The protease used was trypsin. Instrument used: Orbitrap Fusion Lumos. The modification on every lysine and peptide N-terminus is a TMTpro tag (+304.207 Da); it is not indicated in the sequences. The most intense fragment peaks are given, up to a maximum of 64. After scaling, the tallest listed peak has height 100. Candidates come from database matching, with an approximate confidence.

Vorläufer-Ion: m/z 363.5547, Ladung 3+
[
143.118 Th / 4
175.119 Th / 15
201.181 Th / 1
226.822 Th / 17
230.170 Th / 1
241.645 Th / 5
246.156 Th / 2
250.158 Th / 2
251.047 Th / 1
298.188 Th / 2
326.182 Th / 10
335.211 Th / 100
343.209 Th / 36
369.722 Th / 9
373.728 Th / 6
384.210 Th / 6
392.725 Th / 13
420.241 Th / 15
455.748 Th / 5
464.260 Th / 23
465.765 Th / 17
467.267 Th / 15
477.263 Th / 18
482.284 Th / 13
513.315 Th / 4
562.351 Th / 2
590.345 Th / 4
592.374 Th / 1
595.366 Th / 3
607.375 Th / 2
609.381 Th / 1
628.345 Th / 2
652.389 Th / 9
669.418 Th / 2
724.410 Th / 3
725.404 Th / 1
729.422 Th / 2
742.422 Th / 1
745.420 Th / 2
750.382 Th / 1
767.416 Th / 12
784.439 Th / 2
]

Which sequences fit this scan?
{"N(deam)GLRPAR": "99%"}

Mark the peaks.
175.119: y1
241.645: y4-NH3^2
246.156: y2
250.158: y4^2
298.188: y5-NH3^2
326.182: y3-NH3
335.211: y6^2
343.209: y3
373.728: b4^2
420.241: b1
477.263: b2
482.284: y4-NH3
562.351: a3
590.345: b3
595.366: y5-NH3
652.389: y6-NH3
669.418: y6
729.422: b4-NH3

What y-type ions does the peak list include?
y1, y2, y3, y4 and y6.

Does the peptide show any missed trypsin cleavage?
Count: 0.

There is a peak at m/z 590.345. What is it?
What appears at m/z 590.345 is b3, namely the first 3 residues (NGL), charge 1+.

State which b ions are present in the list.
b1, b2, b3 and b4.